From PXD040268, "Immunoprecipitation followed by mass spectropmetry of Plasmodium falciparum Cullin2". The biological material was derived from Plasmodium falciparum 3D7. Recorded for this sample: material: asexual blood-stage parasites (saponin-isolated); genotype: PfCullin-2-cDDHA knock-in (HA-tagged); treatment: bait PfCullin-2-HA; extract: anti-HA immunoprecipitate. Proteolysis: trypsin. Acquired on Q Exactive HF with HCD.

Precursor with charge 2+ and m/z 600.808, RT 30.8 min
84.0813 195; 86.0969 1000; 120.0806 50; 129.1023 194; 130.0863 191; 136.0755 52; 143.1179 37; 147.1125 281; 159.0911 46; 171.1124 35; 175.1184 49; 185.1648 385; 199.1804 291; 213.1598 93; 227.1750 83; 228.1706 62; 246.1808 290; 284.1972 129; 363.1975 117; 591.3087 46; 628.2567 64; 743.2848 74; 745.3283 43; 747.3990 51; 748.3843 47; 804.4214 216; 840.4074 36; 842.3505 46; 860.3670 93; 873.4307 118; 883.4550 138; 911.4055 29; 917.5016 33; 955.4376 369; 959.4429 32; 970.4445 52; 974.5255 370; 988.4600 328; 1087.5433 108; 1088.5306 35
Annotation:
147.1125,y1
246.1808,y2
873.4307,y7
988.4600,y8
213.1598,b2
840.4074,b7
955.4376,b8
129.1023,y1-18
130.0863,y1-17
228.1706,y2-18
970.4445,y8-18
185.1648,a2
84.0813,imm. K-17
86.0969,imm. L/I
120.0806,imm. F
Assignment: LVDTFLEDVK + a sodium ion in place of a proton (+21.982 Da) (site open), 90%
Species: Bos taurus